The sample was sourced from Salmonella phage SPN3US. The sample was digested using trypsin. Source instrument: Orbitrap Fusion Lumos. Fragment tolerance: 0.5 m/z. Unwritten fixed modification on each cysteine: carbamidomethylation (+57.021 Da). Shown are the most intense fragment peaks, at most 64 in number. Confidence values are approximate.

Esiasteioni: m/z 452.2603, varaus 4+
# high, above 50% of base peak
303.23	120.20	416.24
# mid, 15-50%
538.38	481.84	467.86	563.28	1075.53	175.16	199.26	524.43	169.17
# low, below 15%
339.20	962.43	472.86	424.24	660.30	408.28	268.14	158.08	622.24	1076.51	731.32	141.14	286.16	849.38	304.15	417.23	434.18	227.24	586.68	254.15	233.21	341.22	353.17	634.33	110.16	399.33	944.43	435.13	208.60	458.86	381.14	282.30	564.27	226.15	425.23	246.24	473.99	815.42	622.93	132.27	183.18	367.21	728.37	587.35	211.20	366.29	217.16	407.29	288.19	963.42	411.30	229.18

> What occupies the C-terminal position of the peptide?
Arginine, written R.

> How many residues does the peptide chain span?
Length: 16 residues.

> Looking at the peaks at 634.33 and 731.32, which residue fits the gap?
The gap amounts to 96.99; the matching residue is proline (P) at residue mass 97.05.

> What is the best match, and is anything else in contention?
#1 IINIHHSFLPAFIGAR [0.99]

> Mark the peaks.
110.16,immonium H
120.20,immonium F
158.08,y1-NH3
175.16,y1
208.60,y4²⁺
227.24,b2
229.18,y2-NH3
246.24,y2
282.30,y5²⁺
286.16,y3-NH3
303.23,y3
341.22,b3
366.29,y7²⁺
408.28,b7²⁺
416.24,y4
417.23,y4+i
472.86,b8-H2O²⁺
481.84,b8²⁺
538.38,b9²⁺
563.28,y5
564.27,y5+i
586.68,b10²⁺
622.24,b11²⁺
634.33,y6
728.37,b6
731.32,y7
815.42,b7
944.43,b8-H2O
962.43,b8
963.42,b8+i
1075.53,b9
1076.51,b9+i

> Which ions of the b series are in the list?
b2, b3, b6, b7, b8, b9, b10 and b11.

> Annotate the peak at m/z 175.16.
The peak at m/z 175.16 comes from y1, that is, the last residue (R), charge 1+.